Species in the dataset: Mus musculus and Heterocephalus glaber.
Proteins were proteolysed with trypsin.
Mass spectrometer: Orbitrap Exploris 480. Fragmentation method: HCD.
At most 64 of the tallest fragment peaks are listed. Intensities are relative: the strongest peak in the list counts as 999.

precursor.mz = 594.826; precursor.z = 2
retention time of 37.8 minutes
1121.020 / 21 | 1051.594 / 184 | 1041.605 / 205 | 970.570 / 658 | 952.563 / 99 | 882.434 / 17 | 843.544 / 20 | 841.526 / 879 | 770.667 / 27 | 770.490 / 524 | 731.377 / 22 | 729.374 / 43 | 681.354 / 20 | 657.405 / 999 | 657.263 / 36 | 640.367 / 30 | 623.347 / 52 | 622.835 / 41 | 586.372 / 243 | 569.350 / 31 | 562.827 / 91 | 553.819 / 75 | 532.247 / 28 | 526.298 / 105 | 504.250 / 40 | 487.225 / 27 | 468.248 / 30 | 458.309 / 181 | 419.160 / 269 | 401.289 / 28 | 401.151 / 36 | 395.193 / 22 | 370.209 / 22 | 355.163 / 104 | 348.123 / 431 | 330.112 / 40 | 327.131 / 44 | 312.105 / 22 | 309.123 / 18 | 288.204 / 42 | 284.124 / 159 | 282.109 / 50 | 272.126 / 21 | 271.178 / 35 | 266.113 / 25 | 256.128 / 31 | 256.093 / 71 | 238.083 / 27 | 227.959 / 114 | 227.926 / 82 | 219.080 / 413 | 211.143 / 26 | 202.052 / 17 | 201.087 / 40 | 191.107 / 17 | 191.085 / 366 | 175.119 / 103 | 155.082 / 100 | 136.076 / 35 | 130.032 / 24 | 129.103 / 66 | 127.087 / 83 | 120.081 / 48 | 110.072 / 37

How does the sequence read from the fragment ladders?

Neutral mass 1187.637 Da (precursor m/z 594.826, 2+).

From a start of water plus a proton (19.018), the y ions read from the C-terminal end:
y1 175.119: +156.101 = R
y2 288.204: +113.085 = L/I
y3 401.289: +113.085 = L/I
y4 458.309: +57.020 = G
y5 586.372: +128.063 = Q
y6 657.405: +71.033 = A
y7 770.490: +113.085 = L/I
y8 841.526: +71.036 = A
y9 970.570: +129.044 = E
y10 1041.605: +71.035 = A
Between the last y ion and the whole peptide (MH+): 147.04 = M(+15.99)

Starting from a proton (1.007), the b series reads from the N-terminus:
b2 219.080: +218.073 = possibly A + M(+15.99), or M + S
b3 348.123: +129.043 = E
b4 419.160: +71.037 = A
b5 532.247: +113.087 = L/I

Answer: the peptide is M(+15.99)AEAIAQGLIR, with calculated mass 1187.633 Da. The steps do not tell L from I, so the letters chosen there are not shown by the ladders.

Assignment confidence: very high, 99%
Peak labels: {"y1": 175.12, "y2": 288.20, "y3": 401.29, "y4": 458.31, "y5": 586.37, "y6": 657.41, "y7": 770.49, "y8": 841.53, "y9": 970.57, "y10": 1041.61, "b2": 219.08, "b3": 348.12, "b4": 419.16, "b5": 532.25, "y2-NH3": 271.18, "y9-H2O": 952.56, "b2-CH4SO": 155.08, "b3-CH4SO": 284.12, "b3-H2O": 330.11, "b4-CH4SO": 355.16, "b4-H2O": 401.15, "b5-CH4SO": 468.25, "a2": 191.09, "a5": 504.25, "prec-CH4SO(2+)": 562.83, "int(AE)": 201.09, "int(AEA)": 272.13, "int(IAQG)": 370.21}